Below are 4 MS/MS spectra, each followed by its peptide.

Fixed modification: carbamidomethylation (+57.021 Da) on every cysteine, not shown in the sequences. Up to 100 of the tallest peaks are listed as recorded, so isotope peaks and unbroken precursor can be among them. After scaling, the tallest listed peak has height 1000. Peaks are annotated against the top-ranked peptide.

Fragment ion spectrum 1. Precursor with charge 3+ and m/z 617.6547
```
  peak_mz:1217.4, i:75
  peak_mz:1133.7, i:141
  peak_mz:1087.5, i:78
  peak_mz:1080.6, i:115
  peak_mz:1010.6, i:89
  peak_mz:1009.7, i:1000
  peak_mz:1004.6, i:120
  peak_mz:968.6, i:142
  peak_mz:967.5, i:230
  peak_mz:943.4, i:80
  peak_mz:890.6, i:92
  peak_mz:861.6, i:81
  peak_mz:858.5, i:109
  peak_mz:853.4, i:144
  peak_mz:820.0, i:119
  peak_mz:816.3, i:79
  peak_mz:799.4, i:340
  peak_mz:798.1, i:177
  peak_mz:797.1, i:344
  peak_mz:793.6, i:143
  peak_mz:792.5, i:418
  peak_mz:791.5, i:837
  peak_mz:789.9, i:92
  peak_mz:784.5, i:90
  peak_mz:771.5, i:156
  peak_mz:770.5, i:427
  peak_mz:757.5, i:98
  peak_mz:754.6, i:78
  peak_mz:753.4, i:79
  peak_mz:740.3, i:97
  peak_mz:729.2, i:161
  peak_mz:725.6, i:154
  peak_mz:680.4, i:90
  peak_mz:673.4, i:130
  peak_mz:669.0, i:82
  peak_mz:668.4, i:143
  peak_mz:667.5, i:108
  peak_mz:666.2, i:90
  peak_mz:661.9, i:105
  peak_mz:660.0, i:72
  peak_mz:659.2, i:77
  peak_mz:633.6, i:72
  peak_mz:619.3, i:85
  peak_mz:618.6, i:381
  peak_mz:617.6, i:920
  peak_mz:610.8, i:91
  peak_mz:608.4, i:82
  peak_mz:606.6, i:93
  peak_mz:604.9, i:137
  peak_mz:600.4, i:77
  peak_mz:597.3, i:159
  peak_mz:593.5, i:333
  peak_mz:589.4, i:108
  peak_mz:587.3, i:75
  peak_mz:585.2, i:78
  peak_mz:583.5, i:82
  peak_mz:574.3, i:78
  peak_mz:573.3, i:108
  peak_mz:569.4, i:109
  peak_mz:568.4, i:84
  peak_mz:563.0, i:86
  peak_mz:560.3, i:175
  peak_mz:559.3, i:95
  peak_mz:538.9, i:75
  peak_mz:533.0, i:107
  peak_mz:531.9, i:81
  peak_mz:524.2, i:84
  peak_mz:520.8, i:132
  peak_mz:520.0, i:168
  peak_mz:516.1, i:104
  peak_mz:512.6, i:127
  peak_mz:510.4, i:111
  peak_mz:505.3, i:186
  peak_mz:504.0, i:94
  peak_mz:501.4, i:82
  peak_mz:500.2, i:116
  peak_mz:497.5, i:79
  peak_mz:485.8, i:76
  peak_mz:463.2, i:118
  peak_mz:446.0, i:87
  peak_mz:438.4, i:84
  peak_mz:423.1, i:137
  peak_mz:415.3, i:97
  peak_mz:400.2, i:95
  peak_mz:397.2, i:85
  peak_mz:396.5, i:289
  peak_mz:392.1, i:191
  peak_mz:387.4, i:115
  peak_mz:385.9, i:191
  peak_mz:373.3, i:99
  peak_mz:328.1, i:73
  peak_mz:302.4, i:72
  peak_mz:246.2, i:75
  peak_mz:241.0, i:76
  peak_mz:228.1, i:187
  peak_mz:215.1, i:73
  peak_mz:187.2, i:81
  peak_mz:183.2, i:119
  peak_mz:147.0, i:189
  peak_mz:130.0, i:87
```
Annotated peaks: 147.0 y1 +K, 373.3 y3 +LL, 510.4 y4 +H, 791.5 y7 +PAL, 890.6 y8 +V, 446.0 y8²⁺, 1004.6 y9 +N, 1133.7 y10 +E, 667.5 y12²⁺ +SL, 753.4 y14²⁺ +GD, 797.1 y15²⁺ +S, 861.6 y16²⁺ +E, 241.0 b2-H2O, 328.1 b3-H2O, 500.2 b5-H2O, 792.5 y7+i
Suggested sequence: EESGDSLENVPALHLLK (0.99)
Matched intensity: 20% | Bond coverage: 11 of 16 | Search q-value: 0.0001 | Order not fixed by the main ion series: G4-D5, S6-L7, P11-L13

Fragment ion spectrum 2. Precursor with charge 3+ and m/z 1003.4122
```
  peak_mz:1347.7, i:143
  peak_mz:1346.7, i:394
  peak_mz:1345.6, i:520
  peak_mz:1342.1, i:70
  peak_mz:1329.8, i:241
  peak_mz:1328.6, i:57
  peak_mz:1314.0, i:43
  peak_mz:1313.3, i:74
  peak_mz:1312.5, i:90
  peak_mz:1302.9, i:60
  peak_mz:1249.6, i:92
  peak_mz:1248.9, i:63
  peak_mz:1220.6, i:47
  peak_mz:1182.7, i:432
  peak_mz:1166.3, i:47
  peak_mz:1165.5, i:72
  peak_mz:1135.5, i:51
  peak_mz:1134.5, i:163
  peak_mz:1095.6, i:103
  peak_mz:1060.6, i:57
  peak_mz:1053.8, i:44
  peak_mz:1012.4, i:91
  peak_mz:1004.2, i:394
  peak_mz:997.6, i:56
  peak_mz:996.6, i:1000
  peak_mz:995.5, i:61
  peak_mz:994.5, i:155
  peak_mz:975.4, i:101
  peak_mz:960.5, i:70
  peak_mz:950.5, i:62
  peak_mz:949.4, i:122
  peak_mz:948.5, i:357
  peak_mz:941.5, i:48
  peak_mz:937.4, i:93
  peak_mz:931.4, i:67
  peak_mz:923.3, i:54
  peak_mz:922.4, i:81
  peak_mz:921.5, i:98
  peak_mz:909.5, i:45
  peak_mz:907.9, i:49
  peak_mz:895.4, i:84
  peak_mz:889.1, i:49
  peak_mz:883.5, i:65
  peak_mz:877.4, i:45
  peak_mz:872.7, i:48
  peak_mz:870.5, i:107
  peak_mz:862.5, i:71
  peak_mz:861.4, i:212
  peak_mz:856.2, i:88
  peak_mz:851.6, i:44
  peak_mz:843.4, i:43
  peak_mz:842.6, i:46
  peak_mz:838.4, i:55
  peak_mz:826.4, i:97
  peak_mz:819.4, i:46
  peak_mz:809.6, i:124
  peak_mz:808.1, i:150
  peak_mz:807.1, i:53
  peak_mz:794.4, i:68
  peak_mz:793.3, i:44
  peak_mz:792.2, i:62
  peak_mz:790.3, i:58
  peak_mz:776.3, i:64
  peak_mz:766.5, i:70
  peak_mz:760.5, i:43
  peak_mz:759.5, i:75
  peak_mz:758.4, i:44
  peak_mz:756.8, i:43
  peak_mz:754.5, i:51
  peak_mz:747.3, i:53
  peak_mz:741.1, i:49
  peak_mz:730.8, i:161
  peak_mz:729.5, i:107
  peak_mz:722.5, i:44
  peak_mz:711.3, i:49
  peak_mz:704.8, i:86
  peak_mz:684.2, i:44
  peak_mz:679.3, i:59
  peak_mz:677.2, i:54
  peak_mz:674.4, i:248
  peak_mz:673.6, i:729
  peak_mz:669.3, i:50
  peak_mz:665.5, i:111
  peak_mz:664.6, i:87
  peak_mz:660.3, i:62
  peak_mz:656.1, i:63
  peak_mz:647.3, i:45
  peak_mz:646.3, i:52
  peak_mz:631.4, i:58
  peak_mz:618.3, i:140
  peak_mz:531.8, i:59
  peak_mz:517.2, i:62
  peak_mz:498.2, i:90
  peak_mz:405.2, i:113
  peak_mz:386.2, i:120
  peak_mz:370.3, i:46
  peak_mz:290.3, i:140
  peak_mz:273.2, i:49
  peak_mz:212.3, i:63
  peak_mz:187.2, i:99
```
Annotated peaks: 290.3 y2 +DR, 405.2 y3 +D, 618.3 y5 +NV, 861.4 y7 +NE, 948.5 y8 +S, 1134.5 y9 +W, 1345.6 y11 +PN, 673.6 y11²⁺, 851.6 y14²⁺ +QDL, 1312.5 y22²⁺, 386.2 b5, 759.5 b8 +PFE, 273.2 y2-NH3, 1328.6 y11-NH3, 187.2 a2, 760.5 b8+i, 862.5 y7+i, 949.4 y8+i, 1135.5 y9+i, 1346.7 y11+i
Suggested sequence: (+42.01)-ATGGGPFEDGM(+15.99)NDQDLPNWSNENVDDR (0.99)
Matched intensity: 32% | Bond coverage: 10 of 26 | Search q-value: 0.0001 | Order not fixed by the main ion series: A1-G5, P6-E8, D9-D13, Q14-L16, P17-N18, N21-E22, N23-V24, D26-R27

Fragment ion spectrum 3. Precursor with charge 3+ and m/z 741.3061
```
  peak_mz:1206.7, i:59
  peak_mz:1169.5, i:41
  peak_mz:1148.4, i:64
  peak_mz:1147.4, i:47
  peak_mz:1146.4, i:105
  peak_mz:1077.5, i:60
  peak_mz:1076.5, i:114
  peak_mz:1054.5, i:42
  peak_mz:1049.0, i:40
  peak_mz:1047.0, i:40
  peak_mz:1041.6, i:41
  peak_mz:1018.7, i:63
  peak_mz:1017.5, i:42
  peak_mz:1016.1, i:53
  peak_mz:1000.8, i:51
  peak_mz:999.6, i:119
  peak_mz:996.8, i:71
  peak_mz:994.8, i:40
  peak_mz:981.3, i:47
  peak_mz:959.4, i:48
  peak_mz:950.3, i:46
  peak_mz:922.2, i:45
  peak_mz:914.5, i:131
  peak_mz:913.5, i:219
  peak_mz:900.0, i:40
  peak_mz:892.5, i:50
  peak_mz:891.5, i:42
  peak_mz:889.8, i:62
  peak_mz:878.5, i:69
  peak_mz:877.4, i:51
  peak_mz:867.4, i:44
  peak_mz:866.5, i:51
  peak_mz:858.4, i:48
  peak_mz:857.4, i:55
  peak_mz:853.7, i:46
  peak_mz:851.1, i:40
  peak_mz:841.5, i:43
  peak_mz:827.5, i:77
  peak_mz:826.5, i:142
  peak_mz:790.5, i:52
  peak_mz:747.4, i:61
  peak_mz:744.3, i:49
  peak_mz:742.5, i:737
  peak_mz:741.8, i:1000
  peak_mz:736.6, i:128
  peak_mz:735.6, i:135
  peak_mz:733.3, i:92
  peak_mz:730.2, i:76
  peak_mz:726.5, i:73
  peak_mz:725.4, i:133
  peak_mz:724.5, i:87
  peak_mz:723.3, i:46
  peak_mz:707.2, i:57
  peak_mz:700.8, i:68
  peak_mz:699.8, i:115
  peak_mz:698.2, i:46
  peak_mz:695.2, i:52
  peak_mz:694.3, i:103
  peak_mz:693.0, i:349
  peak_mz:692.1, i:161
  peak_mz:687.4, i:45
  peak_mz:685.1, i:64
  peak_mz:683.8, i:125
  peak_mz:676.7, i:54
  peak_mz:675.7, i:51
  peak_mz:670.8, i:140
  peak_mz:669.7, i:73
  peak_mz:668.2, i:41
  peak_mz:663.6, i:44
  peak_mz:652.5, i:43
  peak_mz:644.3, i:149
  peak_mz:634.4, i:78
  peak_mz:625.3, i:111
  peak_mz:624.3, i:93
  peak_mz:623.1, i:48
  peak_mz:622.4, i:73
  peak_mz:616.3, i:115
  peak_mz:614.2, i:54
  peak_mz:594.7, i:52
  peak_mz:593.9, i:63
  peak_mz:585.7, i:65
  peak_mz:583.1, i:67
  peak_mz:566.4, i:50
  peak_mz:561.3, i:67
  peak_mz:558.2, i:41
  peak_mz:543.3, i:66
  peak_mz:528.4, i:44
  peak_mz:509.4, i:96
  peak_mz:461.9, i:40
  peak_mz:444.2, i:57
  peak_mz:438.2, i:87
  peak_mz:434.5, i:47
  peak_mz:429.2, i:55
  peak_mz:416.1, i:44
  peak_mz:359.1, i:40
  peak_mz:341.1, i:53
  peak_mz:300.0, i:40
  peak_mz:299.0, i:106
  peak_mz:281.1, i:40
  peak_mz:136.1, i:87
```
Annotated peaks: 438.2 y4, 509.4 y5 +A, 624.3 y6 +D, 725.4 y7 +T, 826.5 y8 +T, 913.5 y9 +S, 1076.5 y10 +Y, 694.3 b5, 857.4 b6 +Y, 1017.5 b7 +C, 1146.4 b8 +E, 735.6 prec-H2O³⁺, 136.1 imm Y, 695.2 b5+i, 726.5 y7+i, 827.5 y8+i, 914.5 y9+i, 1077.5 y10+i, 1147.4 b8+i
Suggested sequence: IYQCEYCEYSTTDASGFK (0.99)
Matched intensity: 21% | Bond coverage: 10 of 17 | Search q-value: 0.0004 | Order not fixed by the main ion series: I1-E5, S15-K18

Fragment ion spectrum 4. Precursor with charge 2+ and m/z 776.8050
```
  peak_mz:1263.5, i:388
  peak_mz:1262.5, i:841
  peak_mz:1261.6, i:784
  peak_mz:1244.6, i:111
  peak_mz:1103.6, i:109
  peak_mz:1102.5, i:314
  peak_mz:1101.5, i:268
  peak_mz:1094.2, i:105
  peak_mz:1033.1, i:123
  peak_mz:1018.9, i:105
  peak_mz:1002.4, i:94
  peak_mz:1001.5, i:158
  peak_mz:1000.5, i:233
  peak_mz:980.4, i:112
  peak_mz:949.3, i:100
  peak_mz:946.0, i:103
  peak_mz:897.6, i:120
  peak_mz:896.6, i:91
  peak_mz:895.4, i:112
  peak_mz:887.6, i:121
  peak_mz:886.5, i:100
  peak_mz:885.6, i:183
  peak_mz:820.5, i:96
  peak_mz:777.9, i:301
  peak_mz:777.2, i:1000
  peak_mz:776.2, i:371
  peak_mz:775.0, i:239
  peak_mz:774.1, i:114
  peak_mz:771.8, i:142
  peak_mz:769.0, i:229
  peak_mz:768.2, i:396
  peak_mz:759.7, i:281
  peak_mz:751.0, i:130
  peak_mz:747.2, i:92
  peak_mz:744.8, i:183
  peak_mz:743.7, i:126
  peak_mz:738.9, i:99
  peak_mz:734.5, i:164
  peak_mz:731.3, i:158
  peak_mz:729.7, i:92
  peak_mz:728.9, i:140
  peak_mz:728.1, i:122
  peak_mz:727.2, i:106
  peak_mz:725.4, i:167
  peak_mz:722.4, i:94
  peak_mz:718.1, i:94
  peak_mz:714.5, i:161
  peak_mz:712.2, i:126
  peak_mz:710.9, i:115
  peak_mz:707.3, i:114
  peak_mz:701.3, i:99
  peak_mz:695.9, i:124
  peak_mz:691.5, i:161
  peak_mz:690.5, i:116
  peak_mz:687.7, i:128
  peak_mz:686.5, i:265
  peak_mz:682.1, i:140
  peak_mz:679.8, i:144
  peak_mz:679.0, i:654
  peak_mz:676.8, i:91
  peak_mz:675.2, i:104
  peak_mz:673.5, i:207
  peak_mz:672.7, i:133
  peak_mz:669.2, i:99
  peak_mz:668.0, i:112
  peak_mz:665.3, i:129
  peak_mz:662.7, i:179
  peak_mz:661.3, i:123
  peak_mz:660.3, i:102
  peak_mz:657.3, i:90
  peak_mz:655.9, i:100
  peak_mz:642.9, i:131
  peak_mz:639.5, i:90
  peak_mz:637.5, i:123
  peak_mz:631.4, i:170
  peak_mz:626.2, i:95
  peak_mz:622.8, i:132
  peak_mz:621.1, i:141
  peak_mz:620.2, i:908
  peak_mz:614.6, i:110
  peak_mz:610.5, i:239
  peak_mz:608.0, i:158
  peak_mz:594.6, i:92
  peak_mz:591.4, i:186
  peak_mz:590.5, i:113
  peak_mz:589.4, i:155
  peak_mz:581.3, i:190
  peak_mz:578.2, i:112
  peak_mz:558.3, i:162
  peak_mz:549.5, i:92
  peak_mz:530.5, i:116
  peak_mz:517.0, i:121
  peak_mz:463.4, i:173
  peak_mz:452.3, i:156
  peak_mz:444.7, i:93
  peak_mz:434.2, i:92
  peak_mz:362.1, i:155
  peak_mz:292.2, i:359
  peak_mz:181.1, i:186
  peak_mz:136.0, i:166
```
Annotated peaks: 362.1 y3 +TNK, 463.4 y4 +T, 610.5 y5 +F, 725.4 y6 +D, 885.6 y7 +C, 1000.5 y8 +D, 1101.5 y9 +T, 1261.6 y10 +C, 631.4 y10²⁺, 292.2 b2 +YQ, 452.3 b3 +C, 434.2 b3-H2O, 768.2 prec-H2O²⁺, 886.5 y7+i, 1001.5 y8+i
Suggested sequence: YQCTDCDFTTNK (0.99)
Matched intensity: 20% | Bond coverage: 8 of 11 | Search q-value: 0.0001 | Order not fixed by the main ion series: Y1-Q2, T10-K12

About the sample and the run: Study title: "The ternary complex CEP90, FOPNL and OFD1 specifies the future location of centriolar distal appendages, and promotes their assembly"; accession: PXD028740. The sample is from Homo sapiens. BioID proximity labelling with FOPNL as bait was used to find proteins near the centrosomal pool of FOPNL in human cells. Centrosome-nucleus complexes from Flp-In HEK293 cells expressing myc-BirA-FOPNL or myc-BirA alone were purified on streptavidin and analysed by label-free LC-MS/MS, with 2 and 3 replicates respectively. Centrosome-nucleus complexes, streptavidin pull-down of biotinylated proteins, short SDS gel plug, trypsin in-gel digestion, ZipTip desalting; nano-LC C18, Orbitrap Fusion, HCD with ion trap MS/MS, label-free quantification. Recorded for this sample: strain: HEK293 Flp-In T-REx; material: centrosome-nucleus complexes; extract: streptavidin pull-down (BioID). Proteins were subjected to digestion with trypsin. Which instrument and fragmentation? Orbitrap Fusion and CID. Low-resolution MS/MS; allow 0.5 m/z on fragment masses.